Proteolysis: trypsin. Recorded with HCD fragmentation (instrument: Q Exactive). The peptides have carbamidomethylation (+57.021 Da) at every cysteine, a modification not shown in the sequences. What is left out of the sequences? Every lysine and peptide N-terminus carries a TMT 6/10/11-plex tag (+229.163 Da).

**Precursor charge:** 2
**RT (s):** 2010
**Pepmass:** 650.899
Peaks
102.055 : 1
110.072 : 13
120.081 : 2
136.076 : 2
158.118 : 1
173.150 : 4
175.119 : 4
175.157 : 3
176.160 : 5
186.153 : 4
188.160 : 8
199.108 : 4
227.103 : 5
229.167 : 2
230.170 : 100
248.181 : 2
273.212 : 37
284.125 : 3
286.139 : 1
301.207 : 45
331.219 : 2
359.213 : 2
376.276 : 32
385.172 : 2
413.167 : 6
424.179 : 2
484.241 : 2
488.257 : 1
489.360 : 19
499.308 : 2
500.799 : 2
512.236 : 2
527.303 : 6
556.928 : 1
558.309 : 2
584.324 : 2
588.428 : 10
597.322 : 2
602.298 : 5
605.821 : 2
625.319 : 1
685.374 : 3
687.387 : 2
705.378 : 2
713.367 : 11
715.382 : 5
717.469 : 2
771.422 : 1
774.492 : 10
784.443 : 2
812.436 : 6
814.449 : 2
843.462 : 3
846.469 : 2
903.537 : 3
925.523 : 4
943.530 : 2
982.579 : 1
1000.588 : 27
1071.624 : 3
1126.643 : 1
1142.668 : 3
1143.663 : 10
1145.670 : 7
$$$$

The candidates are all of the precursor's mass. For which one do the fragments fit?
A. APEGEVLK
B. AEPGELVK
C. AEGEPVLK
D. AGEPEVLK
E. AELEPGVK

It's A: APEGEVLK.

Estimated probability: 0.99
Peak annotations:
376.276  y1
489.360  y2
588.428  y3
717.469  y4
774.492  y5
903.537  y6
1000.588  y7
500.799  y7++
301.207  b1
527.303  b3
584.324  b4
713.367  b5
812.436  b6
925.523  b7
982.579  y7-H2O
273.212  a1
499.308  a3
685.374  a5
784.443  a6
199.108  internal PE-CO
227.103  internal PE
284.125  internal PEG
286.139  internal GEV
413.167  internal PEGE
512.236  internal PEGEV
625.319  internal PEGEVL
102.055  Imm-E
230.170  tag ion